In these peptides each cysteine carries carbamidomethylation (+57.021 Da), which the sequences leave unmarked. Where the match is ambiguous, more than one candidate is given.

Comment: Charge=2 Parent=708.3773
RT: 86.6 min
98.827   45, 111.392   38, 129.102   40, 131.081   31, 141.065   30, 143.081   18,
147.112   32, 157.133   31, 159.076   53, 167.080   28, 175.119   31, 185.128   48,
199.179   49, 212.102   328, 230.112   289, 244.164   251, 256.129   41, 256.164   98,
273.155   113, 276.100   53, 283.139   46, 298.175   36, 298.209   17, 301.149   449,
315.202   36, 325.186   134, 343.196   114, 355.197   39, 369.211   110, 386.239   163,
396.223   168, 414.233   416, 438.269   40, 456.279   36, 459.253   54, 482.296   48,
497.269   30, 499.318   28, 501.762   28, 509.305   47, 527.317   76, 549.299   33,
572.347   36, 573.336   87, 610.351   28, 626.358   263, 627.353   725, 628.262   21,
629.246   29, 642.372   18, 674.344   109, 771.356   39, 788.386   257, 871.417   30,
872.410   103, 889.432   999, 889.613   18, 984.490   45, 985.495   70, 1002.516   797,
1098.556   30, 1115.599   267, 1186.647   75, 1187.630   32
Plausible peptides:
* ASAALITNTNSQPK (very strong)
Modified residues: none | Theoretical neutral mass: 1414.7416 Da | Mass error: -1.1 ppm | Intensity explained: 74% | Bonds covered: 10 of 13 | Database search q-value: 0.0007 | Observed mass: 1414.740 Da | Termini: one end was not made by the enzyme | Residues whose order the peaks leave open: A1-S2, T9-N10, S11-Q12
Interpreted peaks:
98.827   45 = ?, 111.392   38 = ?, 129.102   40 = y1-H2O, 131.081   31 = a2, 141.065   30 = b2-H2O, 143.081   18 = internal AA,
147.112   32 = y1, 157.133   31 = internal AL-CO, 159.076   53 = b2, 167.080   28 = ?, 175.119   31 = ?, 185.128   48 = internal AL,
199.179   49 = ?, 212.102   328 = b3-H2O, 230.112   289 = b3, 244.164   251 = y2, 256.129   41 = ?, 256.164   98 = internal AAL,
273.155   113 = a4, 276.100   53 = ?, 283.139   46 = b4-H2O, 298.175   36 = ?, 298.209   17 = internal ALI, 301.149   449 = b4,
315.202   36 = ?, 325.186   134 = ?, 343.196   114 = internal SAAL, 355.197   39 = y3-NH3, 369.211   110 = ?, 386.239   163 = a5,
396.223   168 = b5-H2O, 414.233   416 = b5, 438.269   40 = ?, 456.279   36 = ?, 459.253   54 = y4, 482.296   48 = ?,
497.269   30 = ?, 499.318   28 = a6, 501.762   28 = y9(2+), 509.305   47 = b6-H2O, 527.317   76 = b6, 549.299   33 = y10-H2O(2+),
572.347   36 = ?, 573.336   87 = ?, 610.351   28 = b7-H2O, 626.358   263 = ?, 627.353   725 = ?, 628.262   21 = ?,
629.246   29 = ?, 642.372   18 = ?, 674.344   109 = y6, 771.356   39 = y7-NH3, 788.386   257 = y7, 871.417   30 = y8-H2O,
872.410   103 = y8-NH3, 889.432   999 = y8, 889.613   18 = ?, 984.490   45 = ?, 985.495   70 = y9-NH3, 1002.516   797 = y9,
1098.556   30 = ?, 1115.599   267 = y10, 1186.647   75 = y11, 1187.630   32 = ?

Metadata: Sample conditions: organism: Synechococcus; treatment: cyanophage infection. Digestion enzyme: trypsin. The instrument was Q Exactive, and the fragmentation method was HCD.